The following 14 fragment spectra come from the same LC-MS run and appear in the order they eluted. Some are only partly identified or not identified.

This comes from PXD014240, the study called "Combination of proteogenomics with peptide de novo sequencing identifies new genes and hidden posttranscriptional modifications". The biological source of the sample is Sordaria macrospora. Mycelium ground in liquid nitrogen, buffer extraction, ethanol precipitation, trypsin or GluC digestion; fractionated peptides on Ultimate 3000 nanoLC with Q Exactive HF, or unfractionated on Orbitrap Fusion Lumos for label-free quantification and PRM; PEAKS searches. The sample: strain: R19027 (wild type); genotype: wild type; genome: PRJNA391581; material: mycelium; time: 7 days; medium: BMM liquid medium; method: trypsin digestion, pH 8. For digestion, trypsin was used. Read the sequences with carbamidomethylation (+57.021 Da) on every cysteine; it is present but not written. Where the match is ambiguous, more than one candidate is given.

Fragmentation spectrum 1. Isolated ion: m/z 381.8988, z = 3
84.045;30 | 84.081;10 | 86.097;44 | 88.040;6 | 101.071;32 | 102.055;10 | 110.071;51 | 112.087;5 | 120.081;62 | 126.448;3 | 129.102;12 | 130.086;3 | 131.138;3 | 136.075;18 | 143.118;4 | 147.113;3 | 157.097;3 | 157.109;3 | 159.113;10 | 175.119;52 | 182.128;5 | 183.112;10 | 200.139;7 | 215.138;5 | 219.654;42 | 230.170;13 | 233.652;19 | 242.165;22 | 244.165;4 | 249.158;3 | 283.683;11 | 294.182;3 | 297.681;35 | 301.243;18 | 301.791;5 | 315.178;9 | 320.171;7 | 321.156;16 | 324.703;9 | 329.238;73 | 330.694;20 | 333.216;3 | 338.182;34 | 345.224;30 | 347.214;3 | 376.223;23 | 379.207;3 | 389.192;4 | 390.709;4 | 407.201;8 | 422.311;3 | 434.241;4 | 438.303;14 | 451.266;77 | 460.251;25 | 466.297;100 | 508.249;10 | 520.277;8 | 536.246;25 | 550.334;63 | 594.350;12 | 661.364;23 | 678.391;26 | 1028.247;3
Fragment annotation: none
Putative IDs: no confident match

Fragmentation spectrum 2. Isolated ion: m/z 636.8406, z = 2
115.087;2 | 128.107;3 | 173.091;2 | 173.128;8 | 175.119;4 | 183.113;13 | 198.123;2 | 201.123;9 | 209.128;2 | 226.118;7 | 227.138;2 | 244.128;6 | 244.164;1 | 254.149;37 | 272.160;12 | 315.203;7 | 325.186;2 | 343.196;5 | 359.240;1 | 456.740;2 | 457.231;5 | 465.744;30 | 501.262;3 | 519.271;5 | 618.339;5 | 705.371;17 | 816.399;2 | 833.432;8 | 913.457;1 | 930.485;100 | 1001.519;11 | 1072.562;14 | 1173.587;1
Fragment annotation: none
Putative IDs: unknown

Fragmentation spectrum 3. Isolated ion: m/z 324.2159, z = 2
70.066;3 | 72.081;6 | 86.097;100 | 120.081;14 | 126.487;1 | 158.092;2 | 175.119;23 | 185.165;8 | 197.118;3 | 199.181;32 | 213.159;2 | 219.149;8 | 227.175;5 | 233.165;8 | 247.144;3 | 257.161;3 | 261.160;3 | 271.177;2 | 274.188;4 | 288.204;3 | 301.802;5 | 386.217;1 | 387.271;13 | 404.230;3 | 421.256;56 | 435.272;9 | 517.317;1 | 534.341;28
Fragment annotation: none
Putative IDs: no confident match

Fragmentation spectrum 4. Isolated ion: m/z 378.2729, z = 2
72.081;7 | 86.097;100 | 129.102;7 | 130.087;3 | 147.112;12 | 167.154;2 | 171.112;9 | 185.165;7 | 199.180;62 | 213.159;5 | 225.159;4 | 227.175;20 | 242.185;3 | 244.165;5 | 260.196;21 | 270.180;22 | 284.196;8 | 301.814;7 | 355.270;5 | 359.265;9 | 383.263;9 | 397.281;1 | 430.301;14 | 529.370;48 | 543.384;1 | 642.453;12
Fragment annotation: 72.081 (imm. V), 86.097 (imm. L/I), 129.102 (y(1)-H2O+), 130.087 (y(1)-NH3+), 147.112 (y(1)+), 171.112 (int VA), 185.165 (int LV-CO), 199.180 (a(2)+), 213.159 (int LV), 227.175 (b(2)+), 242.185 (y(2)-H2O+), 260.196 (y(2)+), 270.180 (int VAV), 284.196 (int LVA), 359.265 (y(3)+), 383.263 (int LVAV), 397.281 (b(4)+), 430.301 (y(4)+), 529.370 (y(5)+), 642.453 (y(6)+)
Putative IDs:
- LLVAVLK [0.98]
Mods: none; Formula: C37H70N8O8; Backbone bonds with an ion: 6 of 6; Source protein: HECT-type E3 ubiquitin transferase (SMACR_06263, A0A8S8ZDN5)

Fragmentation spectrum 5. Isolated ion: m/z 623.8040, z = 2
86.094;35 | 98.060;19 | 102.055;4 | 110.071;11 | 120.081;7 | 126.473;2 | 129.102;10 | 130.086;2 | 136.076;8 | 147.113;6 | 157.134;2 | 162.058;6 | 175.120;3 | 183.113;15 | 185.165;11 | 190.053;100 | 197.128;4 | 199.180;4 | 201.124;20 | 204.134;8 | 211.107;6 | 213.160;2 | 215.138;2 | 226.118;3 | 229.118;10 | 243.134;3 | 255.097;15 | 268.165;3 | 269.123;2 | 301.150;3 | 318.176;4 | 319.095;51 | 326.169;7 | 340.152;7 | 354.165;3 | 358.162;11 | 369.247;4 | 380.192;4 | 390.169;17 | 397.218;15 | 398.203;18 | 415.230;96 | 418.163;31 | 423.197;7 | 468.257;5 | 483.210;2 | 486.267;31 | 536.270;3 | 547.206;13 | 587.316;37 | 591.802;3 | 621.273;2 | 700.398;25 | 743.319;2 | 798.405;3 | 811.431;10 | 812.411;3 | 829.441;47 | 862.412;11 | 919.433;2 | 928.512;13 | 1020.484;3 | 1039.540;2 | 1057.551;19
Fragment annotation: none
Putative IDs: none found

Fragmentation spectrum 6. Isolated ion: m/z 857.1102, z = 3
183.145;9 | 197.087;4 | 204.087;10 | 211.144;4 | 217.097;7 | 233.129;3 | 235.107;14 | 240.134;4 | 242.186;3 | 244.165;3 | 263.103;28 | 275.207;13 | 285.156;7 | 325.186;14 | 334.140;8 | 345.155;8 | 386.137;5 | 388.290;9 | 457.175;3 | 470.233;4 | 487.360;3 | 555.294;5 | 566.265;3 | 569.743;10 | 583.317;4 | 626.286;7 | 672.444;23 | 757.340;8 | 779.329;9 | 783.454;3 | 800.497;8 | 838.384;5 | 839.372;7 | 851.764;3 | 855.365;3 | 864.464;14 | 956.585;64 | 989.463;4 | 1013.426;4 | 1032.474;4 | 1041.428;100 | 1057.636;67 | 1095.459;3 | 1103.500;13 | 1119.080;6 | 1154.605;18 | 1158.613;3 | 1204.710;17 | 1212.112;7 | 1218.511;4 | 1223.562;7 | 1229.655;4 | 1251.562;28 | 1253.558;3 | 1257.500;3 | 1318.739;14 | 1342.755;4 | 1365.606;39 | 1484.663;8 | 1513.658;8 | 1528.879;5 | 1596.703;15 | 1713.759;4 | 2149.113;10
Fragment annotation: none
Putative IDs: no reliable match

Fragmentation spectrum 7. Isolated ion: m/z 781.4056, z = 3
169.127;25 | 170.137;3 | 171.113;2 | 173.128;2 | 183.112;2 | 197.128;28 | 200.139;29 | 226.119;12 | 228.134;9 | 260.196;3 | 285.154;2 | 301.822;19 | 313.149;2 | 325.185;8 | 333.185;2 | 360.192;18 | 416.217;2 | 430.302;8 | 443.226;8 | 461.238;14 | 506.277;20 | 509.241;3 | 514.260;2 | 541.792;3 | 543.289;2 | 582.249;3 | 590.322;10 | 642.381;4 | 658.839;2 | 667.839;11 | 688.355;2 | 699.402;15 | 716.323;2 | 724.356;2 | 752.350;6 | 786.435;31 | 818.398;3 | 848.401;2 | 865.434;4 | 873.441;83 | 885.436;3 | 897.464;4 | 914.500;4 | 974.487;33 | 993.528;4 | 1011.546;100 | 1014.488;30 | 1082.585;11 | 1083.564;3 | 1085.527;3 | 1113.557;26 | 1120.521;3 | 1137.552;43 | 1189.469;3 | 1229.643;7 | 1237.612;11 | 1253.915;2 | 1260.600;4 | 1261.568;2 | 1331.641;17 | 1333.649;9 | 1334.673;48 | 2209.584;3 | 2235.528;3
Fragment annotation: none
Putative IDs: no reliable match
Several fragments fit a peptide of similar m/z: NLPVYTPADSAVASR [z=2] - 228.134 (b(2)+), 325.185 (b(3)+), 590.322 (y(6)+), 873.441 (y(9)+), 974.487 (y(10)+), 1137.552 (y(11)+)

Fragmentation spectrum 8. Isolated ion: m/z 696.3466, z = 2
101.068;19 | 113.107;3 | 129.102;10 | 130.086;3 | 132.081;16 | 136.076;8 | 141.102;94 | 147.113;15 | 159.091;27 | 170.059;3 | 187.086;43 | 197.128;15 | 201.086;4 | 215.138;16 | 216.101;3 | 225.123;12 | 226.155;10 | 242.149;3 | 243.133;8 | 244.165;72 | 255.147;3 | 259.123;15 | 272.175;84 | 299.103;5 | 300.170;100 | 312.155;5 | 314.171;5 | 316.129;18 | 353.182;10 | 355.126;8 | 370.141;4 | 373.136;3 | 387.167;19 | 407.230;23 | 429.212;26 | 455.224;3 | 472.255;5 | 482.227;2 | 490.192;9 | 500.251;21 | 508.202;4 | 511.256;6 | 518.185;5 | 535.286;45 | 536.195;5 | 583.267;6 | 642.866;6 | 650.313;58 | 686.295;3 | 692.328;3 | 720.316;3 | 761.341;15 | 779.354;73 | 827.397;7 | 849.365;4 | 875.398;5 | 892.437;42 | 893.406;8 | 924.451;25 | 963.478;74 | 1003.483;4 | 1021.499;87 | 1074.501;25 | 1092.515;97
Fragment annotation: 129.102 (y(1)-H2O+), 130.086 (y(1)-NH3+), 136.076 (imm. Y), 147.113 (y(1)+), 215.138 (a(2)+), 225.123 (b(2)-H2O+), 243.133 (b(2)+), 353.182 (b(3)-H2O+), 482.227 (y(4)+), 511.256 (y(9)++), 583.267 (y(5)+), 827.397 (y(7)+), 924.451 (y(8)+), 1003.483 (y(9)-H2O+), 1021.499 (y(9)+)
Putative IDs:
- ELQPPMLTYGDK [0.95]
Mods: none; Formula: C62H98N14O20S; Backbone bonds with an ion: 7 of 11; Source protein: Piwi domain-containing protein (SMACR_03832, A0A8S8ZHQ1)

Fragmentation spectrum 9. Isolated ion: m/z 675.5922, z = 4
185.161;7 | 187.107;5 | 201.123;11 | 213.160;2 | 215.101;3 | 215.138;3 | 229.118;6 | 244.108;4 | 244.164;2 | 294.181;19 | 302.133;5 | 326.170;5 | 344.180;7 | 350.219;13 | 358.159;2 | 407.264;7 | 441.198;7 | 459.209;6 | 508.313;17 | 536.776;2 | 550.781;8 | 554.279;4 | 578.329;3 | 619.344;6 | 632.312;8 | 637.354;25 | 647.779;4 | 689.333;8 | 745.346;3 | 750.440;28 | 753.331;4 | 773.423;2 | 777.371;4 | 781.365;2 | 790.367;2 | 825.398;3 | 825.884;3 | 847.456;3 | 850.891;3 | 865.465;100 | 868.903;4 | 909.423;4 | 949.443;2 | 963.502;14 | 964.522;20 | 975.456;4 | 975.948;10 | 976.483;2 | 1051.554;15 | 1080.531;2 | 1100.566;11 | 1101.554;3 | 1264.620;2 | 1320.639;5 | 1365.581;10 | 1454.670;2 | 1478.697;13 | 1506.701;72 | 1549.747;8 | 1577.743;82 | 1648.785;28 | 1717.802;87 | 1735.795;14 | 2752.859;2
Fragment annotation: none
Putative IDs: no peptide assigned

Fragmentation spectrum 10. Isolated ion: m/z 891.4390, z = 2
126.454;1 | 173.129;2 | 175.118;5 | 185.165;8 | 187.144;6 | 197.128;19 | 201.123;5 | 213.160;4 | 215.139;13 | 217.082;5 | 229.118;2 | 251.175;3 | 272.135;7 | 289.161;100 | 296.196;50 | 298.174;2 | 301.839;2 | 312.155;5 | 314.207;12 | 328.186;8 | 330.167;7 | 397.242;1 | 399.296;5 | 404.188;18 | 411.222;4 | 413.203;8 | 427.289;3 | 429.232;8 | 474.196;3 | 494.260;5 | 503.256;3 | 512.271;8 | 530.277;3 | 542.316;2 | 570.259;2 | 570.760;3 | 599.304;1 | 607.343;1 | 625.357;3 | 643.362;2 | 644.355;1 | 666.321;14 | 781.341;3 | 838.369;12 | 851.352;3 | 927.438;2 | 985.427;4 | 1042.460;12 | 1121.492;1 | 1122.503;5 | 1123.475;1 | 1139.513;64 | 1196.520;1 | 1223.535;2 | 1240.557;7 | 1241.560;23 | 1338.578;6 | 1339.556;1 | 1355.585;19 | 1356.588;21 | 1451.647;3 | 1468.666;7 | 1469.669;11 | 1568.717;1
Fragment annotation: none
Putative IDs: no peptide assigned

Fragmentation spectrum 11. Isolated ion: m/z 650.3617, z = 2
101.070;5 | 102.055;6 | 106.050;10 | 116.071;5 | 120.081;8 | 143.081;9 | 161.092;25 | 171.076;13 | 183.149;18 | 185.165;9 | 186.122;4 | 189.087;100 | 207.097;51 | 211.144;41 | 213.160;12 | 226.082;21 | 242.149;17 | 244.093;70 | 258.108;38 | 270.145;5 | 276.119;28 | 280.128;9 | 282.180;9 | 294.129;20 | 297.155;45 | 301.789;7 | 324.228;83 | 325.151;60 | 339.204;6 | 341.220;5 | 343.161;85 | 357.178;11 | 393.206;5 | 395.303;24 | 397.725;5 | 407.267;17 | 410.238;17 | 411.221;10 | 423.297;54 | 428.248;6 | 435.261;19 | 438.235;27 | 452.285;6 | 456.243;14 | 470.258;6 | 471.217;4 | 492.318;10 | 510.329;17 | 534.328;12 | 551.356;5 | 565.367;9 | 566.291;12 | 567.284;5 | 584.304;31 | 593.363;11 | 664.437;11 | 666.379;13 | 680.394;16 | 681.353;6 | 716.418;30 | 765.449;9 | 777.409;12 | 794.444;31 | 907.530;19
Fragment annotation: none
Putative IDs: unknown

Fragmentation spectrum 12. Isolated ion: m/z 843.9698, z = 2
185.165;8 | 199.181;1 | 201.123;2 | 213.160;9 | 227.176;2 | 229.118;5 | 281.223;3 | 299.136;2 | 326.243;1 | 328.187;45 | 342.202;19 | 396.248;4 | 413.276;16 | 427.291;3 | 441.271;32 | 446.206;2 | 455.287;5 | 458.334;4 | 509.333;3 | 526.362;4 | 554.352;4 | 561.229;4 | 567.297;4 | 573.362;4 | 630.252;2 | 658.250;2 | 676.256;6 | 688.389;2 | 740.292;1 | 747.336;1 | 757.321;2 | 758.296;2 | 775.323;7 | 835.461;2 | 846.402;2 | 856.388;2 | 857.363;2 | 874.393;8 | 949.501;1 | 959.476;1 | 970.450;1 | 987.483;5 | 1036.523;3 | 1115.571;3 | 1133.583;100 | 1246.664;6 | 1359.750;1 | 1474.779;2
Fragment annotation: none
Putative IDs: no reliable match

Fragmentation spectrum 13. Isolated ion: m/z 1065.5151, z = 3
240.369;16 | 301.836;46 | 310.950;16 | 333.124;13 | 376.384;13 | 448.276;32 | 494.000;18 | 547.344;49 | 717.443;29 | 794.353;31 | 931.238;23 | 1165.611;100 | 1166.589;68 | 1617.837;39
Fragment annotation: 333.124 (int TCA), 448.276 (y(4)+), 547.344 (y(5)+), 717.443 (y(7)+), 1165.611 (y(11)+)
Putative IDs:
- GLEPFFM(ox)TATLGTTDTCAVDDFAGIVSTLK [0.60]

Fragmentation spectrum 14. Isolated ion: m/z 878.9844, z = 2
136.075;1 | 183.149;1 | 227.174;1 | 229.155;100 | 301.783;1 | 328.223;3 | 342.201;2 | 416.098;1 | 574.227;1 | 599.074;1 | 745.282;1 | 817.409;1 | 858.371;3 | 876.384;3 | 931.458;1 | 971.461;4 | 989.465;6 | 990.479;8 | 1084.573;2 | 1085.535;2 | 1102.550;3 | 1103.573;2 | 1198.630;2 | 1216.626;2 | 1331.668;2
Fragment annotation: none
Putative IDs: no peptide assigned